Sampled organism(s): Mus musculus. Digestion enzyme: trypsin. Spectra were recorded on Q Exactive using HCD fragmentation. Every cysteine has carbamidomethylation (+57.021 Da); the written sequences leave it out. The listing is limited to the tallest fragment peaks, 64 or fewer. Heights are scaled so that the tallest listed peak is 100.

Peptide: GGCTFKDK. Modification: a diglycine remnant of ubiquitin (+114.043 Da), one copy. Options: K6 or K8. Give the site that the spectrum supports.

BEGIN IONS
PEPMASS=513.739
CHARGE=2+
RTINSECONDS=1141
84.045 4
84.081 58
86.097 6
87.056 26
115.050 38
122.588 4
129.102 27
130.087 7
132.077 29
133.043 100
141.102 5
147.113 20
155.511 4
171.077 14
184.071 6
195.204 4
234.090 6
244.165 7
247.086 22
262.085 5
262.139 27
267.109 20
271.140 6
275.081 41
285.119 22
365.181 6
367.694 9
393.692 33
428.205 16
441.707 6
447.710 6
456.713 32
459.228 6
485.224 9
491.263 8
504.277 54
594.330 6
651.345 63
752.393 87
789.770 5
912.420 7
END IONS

Modification site K6, peptide GGCTFK(+114.04)DK. Ion evidence (y1 at 147.113 and y2 at 262.139) fits K6, not K8.

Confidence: 99%
Labelled peaks: {"immonium C(cam)": 133.043, "y5": 752.393, "y4": 651.345, "immonium K-NH3": 84.081, "y3": 504.277, "b3": 275.081, "b2": 115.050, "y6²⁺": 456.713, "y2": 262.139, "y1-H2O": 129.102, "a2": 87.056, "a3": 247.086, "y1": 147.113, "y7²⁺": 485.224, "y5-H2O²⁺": 367.694, "int(TFK(+114.04))": 491.263, "y1-NH3": 130.087, "y6": 912.420, "y6-H2O²⁺": 447.710, "int(CT-CO)": 234.090, "int(CT)": 262.085}